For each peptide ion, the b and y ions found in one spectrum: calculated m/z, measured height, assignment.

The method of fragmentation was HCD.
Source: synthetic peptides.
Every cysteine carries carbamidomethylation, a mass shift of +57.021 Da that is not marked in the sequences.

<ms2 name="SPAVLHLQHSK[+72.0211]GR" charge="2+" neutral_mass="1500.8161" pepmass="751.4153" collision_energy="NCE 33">
<peak_mz>1034.549 256.129 897.490 1147.633 784.406 517.778 574.320 656.347 355.198 468.282</peak_mz>
<i>100 63 63 60 53 47 47 42 42 37</i>
<ion>"y8" "b3" "y7" "y9" "y6" "y8++" "y9++" "y5" "b4" "b5"</ion>
</ms2>

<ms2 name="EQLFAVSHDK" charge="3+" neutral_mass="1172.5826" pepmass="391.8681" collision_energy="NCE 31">
<peak_mz>486.231 656.336 585.299 328.672 402.206 399.199 803.405 147.113 262.140 293.153 243.619 258.108 371.193 458.748 589.298 518.261 200.103 456.732 916.489 522.777 688.366</peak_mz>
<i>100 87 60 35 30 24 23 22 21 15 10 10 6 6 3 2 2 1 1 1 1</i>
<ion>"y4" "y6" "y5" "y6++" "y7++" "y3" "y7" "y1" "y2" "y5++" "y4++" "b2" "b3" "y8++" "b5" "b4" "y3++" "b8++" "y8" "y9++" "b6"</ion>
</ms2>

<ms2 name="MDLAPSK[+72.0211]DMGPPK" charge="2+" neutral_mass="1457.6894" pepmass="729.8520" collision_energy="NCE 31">
<peak_mz>1028.508 247.075 360.159 514.758 341.218 529.280 398.240 1099.545 431.196 931.455 550.276 644.307 244.166 844.423 1212.629 147.113 1327.656 608.273 422.715 528.249 466.231 606.818</peak_mz>
<i>100 63 60 38 22 15 14 13 10 8 6 6 5 5 3 2 1 1 1 1 1 1</i>
<ion>"y9" "b2" "b3" "y9++" "y3" "y5" "y4" "y10" "b4" "y8" "y10++" "y6" "y2" "y7" "y11" "y1" "y12" "b11++" "y7++" "b5" "y8++" "y11++"</ion>
</ms2>

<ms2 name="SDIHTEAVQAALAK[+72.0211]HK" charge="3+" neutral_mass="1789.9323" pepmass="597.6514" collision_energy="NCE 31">
<peak_mz>147.113 668.409 754.337 555.325 739.446 810.483 284.172 484.288 1052.501 619.349 405.745 981.464 683.299 453.209 938.542 554.827 278.166 526.754 669.872 334.708 1123.538 491.235</peak_mz>
<i>100 65 63 52 52 48 43 20 12 11 10 10 10 9 8 8 7 6 4 4 4 1</i>
<ion>"y1" "y5" "b7" "y4" "y6" "y7" "y2" "y3" "b10" "y11++" "y7++" "b9" "b6" "b4" "y8" "y10++" "y4++" "b10++" "y12++" "y5++" "b11" "b9++"</ion>
</ms2>

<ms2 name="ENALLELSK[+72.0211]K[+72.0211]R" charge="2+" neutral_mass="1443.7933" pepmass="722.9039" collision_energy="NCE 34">
<peak_mz>1017.594 904.510 315.130 775.467 662.383 175.119 244.093 1130.678 575.351 1201.715 428.214 375.235</peak_mz>
<i>100 93 53 49 45 35 27 25 11 11 9 8</i>
<ion>"y7" "y6" "b3" "y5" "y4" "y1" "b2" "y8" "y3" "y9" "b4" "y2"</ion>
</ms2>

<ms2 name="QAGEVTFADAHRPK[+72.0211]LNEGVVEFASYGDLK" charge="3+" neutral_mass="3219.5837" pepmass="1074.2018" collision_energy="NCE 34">
<peak_mz>260.197 432.245 682.341 200.103 147.113 753.378 900.446 1029.489 595.309 386.167 1128.557 1284.647 1047.547 257.124 1151.595 485.235 1368.685 375.224 1227.626 1209.108 1244.627 969.496 1116.076</peak_mz>
<i>100 62 52 52 49 46 44 43 43 42 35 23 21 19 19 18 16 15 14 14 13 12 11</i>
<ion>"y2" "y4" "y6" "b2" "y1" "y7" "y8" "y9" "y5" "b4" "y10" "y12" "y18++" "b3" "y20++" "b5" "y24++" "y3" "y11" "y21++" "y22++" "y17++" "y19++"</ion>
</ms2>

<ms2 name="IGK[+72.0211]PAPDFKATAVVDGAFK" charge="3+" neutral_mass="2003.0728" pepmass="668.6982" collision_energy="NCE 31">
<peak_mz>171.113 371.229 147.113 978.525 907.488 735.404 636.335 806.441 537.267 183.113 422.240 294.181 468.282 1026.562 733.388 513.785 549.303 898.467 365.218 599.827 627.348 539.319 917.491</peak_mz>
<i>100 17 11 9 9 7 7 5 5 4 3 3 3 2 1 1 1 1 1 1 1 1 1</i>
<ion>"b2" "b3" "y1" "y10" "y9" "y7" "y6" "y8" "y5" "y3++" "y4" "y2" "b4" "b9" "y14++" "b9++" "b10++" "b8" "y3" "b11++" "y12++" "b5" "y17++"</ion>
</ms2>

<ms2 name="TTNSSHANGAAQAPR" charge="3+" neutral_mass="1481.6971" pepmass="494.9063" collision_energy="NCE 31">
<peak_mz>640.808 203.103 343.209 583.787 428.225 784.406 542.305 855.443 496.755 272.172 471.267 670.363 540.271 992.502 613.342 172.108 404.178 941.407 813.349 471.207 314.638 236.137 1166.566 506.726 392.707 1079.534 435.689 317.146 136.589 271.656</peak_mz>
<i>100 73 70 60 60 58 57 53 40 37 37 28 25 16 8 8 7 7 6 5 5 5 4 4 4 3 3 2 1 1</i>
<ion>"y13++" "b2" "y3" "y12++" "y9++" "y8" "y5" "y9" "y10++" "y2" "y4" "y7" "y11++" "y10" "y6" "y3++" "b4" "b10" "b8" "b10++" "b6++" "y4++" "y12" "b11++" "y8++" "y11" "b9++" "b3" "y2++" "y5++"</ion>
</ms2>

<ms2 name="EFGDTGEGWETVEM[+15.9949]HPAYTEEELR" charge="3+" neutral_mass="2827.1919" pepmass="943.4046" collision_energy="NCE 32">
<peak_mz>1107.532 925.417 1244.591 939.442 860.896 1018.457 1046.968 288.203 175.119 1276.548 1111.489 277.118 810.372 1190.524 550.214 776.378 696.317 449.167 945.386 1520.669 334.140 417.246 554.269 1391.626 546.288 736.278 607.236 793.300 1010.479 622.799 1327.547 1140.000 675.331 1350.082 470.225 1248.037 1619.737</peak_mz>
<i>100 38 37 33 33 27 27 25 25 21 15 15 14 14 11 10 9 8 8 7 6 6 6 6 5 5 4 4 4 3 3 3 2 2 2 1 1</i>
<ion>"y9" "y15++" "y10" "y7" "y14++" "y16++" "y17++" "y2" "y1" "y22++" "y18++" "b2" "y13++" "y20++" "b5" "y6" "y11++" "b4" "b17++" "y12" "b3" "y3" "y9++" "y11" "y4" "b7" "b6" "b8" "y8" "y10++" "b23++" "y19++" "y5" "y23++" "y7++" "y21++" "y13"</ion>
</ms2>

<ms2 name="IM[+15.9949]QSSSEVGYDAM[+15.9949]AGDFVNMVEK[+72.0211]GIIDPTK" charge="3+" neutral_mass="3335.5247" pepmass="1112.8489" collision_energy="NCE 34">
<peak_mz>345.213 460.240 743.430 1072.589 573.324 1416.740 1171.657 943.546 261.127 147.113 248.160 389.185 878.392 476.217 686.408 779.324 1302.697 935.414 563.249</peak_mz>
<i>100 44 33 27 25 22 21 20 19 18 15 11 11 9 7 7 6 4 4</i>
<ion>"y3" "y4" "y7" "y9" "y5" "y12" "y10" "y8" "b2" "y1" "y2" "b3" "b8" "b4" "y6" "b7" "y11" "b9" "b5"</ion>
</ms2>

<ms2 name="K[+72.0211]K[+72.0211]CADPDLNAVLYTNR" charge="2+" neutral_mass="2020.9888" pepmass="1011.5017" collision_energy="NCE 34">
<peak_mz>1275.669 401.239 1063.589 666.357 175.119 1390.696 1461.733 553.273 390.210 950.505 765.425</peak_mz>
<i>100 39 30 23 22 22 20 20 12 10 6</i>
<ion>"y11" "b2" "y9" "y5" "y1" "y12" "y13" "y4" "y3" "y8" "y6"</ion>
</ms2>